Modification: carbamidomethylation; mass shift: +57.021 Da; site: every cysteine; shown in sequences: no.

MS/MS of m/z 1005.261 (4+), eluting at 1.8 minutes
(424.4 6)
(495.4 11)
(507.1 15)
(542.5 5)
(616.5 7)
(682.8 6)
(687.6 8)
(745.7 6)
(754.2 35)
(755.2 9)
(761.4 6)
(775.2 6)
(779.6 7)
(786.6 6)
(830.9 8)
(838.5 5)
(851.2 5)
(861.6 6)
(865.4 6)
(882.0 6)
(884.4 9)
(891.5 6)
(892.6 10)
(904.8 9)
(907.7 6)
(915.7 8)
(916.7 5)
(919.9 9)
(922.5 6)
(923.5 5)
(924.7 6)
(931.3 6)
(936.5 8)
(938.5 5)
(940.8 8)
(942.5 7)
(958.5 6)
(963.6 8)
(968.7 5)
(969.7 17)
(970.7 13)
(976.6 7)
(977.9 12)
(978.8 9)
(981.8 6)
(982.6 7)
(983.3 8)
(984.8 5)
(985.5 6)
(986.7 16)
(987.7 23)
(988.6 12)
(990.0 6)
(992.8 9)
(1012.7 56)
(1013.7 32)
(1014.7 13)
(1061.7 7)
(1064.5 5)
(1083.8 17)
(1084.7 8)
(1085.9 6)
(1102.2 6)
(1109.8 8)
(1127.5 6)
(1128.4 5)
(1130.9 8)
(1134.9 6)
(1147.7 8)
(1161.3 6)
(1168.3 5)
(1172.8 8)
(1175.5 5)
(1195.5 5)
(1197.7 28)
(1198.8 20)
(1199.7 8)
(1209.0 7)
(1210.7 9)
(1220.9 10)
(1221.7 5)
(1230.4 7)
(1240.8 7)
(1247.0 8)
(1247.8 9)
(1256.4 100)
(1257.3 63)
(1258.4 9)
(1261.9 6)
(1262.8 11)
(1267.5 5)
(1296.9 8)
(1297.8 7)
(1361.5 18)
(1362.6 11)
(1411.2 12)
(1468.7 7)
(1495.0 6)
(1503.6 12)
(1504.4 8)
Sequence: LTAGEM(ox)Q(deam)GGCFTISSIGGLGTTHFAPIVNAPEVAILGVSK
Confidence in the match: 0.20
Alternative assignments: LTAGEM(ox)QGGCFTISSIGGLGTTHFAPIVN(deam)APEVAILGVSK (0.15); LTAGEM(ox)QGGCFTISSIGGLGTTHFAPIVNAPEVAILGVSK with an M+1 precursor (0.15)
Peaks accounted for, taking the likeliest candidate: 507.1 = y10^2+; 616.5 = y6; 687.6 = y7; 754.2 = y15^2+; 786.6 = y8; 915.7 = y9; 916.7 = y9 M+1; 977.9 = b20^2+; 1012.7 = y10; 1013.7 = y10 M+1; 1083.8 = y11; 1084.7 = y11 M+1; 1147.7 = b23^2+; 1197.7 = y12; 1198.8 = y12 M+1; 1247.8 = b25-H2O^2+; 1256.4 = b25^2+; 1296.9 = y13; 1297.8 = y13 M+1; 1411.2 = b28^2+

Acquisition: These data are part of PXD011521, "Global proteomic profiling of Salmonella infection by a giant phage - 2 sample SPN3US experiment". Protease used: trypsin. The peptides were measured on LTQ Orbitrap Velos. Fragment m/z values are accurate only to about 0.5.